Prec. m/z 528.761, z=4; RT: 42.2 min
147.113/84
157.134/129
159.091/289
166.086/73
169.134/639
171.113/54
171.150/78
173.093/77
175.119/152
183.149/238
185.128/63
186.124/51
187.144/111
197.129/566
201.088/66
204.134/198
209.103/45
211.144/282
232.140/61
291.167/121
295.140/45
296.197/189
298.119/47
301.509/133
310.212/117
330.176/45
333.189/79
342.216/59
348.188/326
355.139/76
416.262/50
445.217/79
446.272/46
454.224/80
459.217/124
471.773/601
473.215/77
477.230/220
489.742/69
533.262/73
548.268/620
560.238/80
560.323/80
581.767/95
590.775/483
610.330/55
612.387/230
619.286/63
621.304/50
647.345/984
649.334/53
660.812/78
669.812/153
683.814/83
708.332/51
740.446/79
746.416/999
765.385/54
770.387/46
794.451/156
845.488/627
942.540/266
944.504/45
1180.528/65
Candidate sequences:
- TSFHSPLHASDWVVAEGSGK, 0.99
Modified residues: none
Molecular formula: C94H138N26O30
Theoretical neutral mass: 2111.0072 Da
Bond coverage: 14 of 19
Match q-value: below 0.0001
Source protein: AIM24 family protein (OGH68_25220, A0ABY6IF18)
Location: 62-81
Organism: Streptomyces peucetius
What each peak is:
y1	147.11
y2	204.13
y3	291.17
y4	348.19
y5	477.23
y6	548.27
y7	647.35
b4	473.22
b7	770.39
b8(2+)	454.22
b9(2+)	489.74
b10(2+)	533.26
b11	1180.53
b11(2+)	590.78
b12(2+)	683.81
y2-H2O	186.12
y4-H2O	330.18
y4-NH3(2+)	166.09
y5-H2O	459.22
b8-H2O(2+)	445.22
b11-H2O(2+)	581.77
int. VA	171.11
int. AE-CO	173.09
int. AE	201.09
int. HA	209.10
int. PLHASD	621.30
Imm-W	159.09
Probably mixed in: IPVVSNLTGR [z=2] - y1 175.12, b2 211.14, y2 232.14, b3 310.21, y3 333.19, y4 446.27, y7 746.42, y8 845.49, y9 942.54

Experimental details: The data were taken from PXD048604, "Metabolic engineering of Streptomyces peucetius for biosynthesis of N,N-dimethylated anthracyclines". The sample derives from Streptomyces peucetius subsp. caesius. Enzyme used for proteolysis: trypsin. Acquired on Q Exactive HF with HCD.